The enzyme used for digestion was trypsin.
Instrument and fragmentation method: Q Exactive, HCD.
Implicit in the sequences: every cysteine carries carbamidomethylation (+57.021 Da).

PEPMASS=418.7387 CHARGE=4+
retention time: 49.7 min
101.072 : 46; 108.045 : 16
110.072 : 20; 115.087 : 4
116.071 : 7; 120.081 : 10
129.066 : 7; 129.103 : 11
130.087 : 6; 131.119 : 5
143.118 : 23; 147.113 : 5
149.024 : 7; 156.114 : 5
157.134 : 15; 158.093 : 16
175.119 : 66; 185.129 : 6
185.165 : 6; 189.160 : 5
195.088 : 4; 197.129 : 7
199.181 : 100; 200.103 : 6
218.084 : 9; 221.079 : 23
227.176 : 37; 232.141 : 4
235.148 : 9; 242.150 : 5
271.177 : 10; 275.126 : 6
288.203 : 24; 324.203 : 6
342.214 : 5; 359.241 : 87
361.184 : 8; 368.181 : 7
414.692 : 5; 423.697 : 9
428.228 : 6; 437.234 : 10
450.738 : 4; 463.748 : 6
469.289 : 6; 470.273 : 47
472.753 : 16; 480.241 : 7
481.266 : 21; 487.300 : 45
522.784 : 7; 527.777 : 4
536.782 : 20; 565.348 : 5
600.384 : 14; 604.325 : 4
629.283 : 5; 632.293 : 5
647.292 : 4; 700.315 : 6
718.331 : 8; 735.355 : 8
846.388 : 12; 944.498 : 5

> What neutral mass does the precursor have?
1670.926 Da, calculated as (m/z − 1.00728) × 4.

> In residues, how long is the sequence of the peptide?
A total of 15 residues.

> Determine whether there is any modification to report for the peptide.
Negative.

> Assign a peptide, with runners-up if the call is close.
LIVDHHGTAQLQALR (very strong, 99%)

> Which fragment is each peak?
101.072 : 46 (imm Q); 108.045 : 16 (none)
110.072 : 20 (imm H); 115.087 : 4 (none)
116.071 : 7 (none); 120.081 : 10 (none)
129.066 : 7 (none); 129.103 : 11 (none)
130.087 : 6 (none); 131.119 : 5 (none)
143.118 : 23 (none); 147.113 : 5 (none)
149.024 : 7 (none); 156.114 : 5 (none)
157.134 : 15 (int. AL-CO); 158.093 : 16 (y1-NH3)
175.119 : 66 (y1); 185.129 : 6 (int. AL)
185.165 : 6 (none); 189.160 : 5 (none)
195.088 : 4 (int. HG); 197.129 : 7 (none)
199.181 : 100 (a2); 200.103 : 6 (int. AQ)
218.084 : 9 (none); 221.079 : 23 (none)
227.176 : 37 (b2); 232.141 : 4 (none)
235.148 : 9 (none); 242.150 : 5 (int. QL)
271.177 : 10 (y2-NH3); 275.126 : 6 (int. HH)
288.203 : 24 (y2); 324.203 : 6 (none)
342.214 : 5 (y3-NH3); 359.241 : 87 (y3)
361.184 : 8 (none); 368.181 : 7 (none)
414.692 : 5 (none); 423.697 : 9 (none)
428.228 : 6 (b8-H2O++); 437.234 : 10 (b8++)
450.738 : 4 (none); 463.748 : 6 (b9-H2O++)
469.289 : 6 (y4-H2O); 470.273 : 47 (y4-NH3)
472.753 : 16 (b9++); 480.241 : 7 (none)
481.266 : 21 (none); 487.300 : 45 (y4)
522.784 : 7 (none); 527.777 : 4 (b10-H2O++)
536.782 : 20 (b10++); 565.348 : 5 (none)
600.384 : 14 (y5); 604.325 : 4 (none)
629.283 : 5 (none); 632.293 : 5 (none)
647.292 : 4 (none); 700.315 : 6 (none)
718.331 : 8 (none); 735.355 : 8 (none)
846.388 : 12 (none); 944.498 : 5 (b9)

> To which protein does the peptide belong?
Integrator complex subunit 3 (INTS3, Q68E01), residues 216 to 230.

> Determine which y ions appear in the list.
y1, y2, y3, y4 and y5.